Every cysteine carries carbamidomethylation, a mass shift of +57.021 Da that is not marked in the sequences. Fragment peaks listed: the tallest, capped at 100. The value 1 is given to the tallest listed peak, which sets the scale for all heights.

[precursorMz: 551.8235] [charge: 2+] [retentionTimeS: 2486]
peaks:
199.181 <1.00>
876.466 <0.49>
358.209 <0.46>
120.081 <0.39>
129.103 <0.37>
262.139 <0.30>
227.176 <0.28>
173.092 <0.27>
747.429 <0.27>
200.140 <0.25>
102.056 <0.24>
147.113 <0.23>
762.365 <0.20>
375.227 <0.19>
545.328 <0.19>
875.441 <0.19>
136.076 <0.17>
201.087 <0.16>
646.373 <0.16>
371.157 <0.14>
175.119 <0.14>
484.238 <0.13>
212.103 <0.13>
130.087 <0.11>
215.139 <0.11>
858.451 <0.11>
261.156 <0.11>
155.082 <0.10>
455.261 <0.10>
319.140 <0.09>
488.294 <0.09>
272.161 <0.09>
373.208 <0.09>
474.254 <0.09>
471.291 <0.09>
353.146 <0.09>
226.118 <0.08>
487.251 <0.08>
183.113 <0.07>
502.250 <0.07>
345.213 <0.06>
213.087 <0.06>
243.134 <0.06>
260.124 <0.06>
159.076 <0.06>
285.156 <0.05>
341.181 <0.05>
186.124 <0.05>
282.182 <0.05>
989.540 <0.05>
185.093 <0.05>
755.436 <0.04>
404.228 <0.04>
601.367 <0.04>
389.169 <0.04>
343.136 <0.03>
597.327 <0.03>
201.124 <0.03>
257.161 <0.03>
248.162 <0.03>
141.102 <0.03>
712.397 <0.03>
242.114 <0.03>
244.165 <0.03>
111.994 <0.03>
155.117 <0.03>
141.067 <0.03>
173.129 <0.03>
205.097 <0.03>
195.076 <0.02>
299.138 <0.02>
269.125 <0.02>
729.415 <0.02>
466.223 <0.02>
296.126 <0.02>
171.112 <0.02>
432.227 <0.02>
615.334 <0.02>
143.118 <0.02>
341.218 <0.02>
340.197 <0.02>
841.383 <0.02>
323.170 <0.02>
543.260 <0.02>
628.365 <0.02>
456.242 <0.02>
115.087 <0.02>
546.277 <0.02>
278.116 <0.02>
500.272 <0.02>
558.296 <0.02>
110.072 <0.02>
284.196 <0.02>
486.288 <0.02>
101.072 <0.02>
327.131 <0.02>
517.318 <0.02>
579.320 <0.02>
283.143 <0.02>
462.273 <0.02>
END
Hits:
#1 LLETTGLIDK (0.99)
Theoretical neutral mass: 1101.6281 Da
Matched intensity: 45%
Bonds covered: 9 of 9
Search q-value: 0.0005
Residues the ladder does not order: none
Fragment annotation: 102.06 -> immonium E, 129.10 -> y1-H2O, 130.09 -> y1-NH3, 147.11 -> y1, 199.18 -> a2, 227.18 -> b2, 242.11 -> internal TTG-H2O, 260.12 -> internal TTG, 262.14 -> y2, 272.16 -> internal TGL, 284.20 -> internal GLI, 373.21 -> internal TTGL, 375.23 -> y3, 389.17 -> internal ETTG, 545.33 -> y5, 597.33 -> b6-H2O, 615.33 -> b6, 628.37 -> y6-H2O, 646.37 -> y6, 729.42 -> y7-H2O, 747.43 -> y7, 858.45 -> y8-H2O, 876.47 -> y8, 989.54 -> y9

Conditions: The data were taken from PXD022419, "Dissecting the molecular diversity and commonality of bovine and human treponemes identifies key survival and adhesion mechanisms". Recorded for this sample: organism: Treponema pedis; material: cell pellet. Protease used: trypsin. Acquired on Q Exactive.